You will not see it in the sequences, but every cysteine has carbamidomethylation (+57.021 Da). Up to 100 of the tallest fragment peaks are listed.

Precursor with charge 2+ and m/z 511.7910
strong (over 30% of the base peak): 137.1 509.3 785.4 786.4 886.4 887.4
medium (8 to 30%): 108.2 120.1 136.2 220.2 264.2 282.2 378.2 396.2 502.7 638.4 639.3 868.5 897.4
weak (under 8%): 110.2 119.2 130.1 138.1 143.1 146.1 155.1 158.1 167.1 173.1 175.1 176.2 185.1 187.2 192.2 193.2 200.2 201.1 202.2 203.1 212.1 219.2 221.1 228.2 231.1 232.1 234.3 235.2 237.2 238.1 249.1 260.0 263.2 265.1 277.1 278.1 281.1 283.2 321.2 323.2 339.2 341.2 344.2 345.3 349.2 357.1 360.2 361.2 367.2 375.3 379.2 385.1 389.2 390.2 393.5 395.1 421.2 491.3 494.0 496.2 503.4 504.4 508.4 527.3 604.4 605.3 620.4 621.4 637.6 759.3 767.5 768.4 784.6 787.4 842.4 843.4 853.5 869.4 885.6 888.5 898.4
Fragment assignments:
- 120.1: immonium F
- 167.1: y1-H2O+
- 185.1: y1+
- 220.2: b2-H2O+
- 238.1: b2+
- 264.2: y2-H2O+
- 282.2: y2+
- 378.2: y3-H2O+
- 396.2: y3+
- 491.3: y4-H2O+
- 502.7: prec-H2O++
- 509.3: y4+
- 620.4: y5-H2O+
- 638.4: y5+
- 639.3: y5+ M+1
- 785.4: y6+
- 786.4: y6+ M+1
- 868.5: y7-H2O+
- 886.4: y7+
- 887.4: y7+ M+1
Sequences that fit: {"K[Label:13C(6)15N(2)]TFEINPR[Label:13C(6)15N(4)]": "99%"}
PTMs: a heavy SILAC label on K1 and a heavy SILAC label on R8
Matched intensity: 58%
Bonds covered: 7 of 7
Stretches of unproven order: none

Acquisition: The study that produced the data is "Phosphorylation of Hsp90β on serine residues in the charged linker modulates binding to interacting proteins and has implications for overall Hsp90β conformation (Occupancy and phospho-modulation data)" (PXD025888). The biological material was derived from Homo sapiens. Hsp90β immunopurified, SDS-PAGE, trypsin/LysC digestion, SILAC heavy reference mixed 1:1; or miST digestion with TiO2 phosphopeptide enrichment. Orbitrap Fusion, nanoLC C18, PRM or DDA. Data acquired on Orbitrap Fusion. Low-resolution MS/MS; allow 0.5 m/z on fragment masses.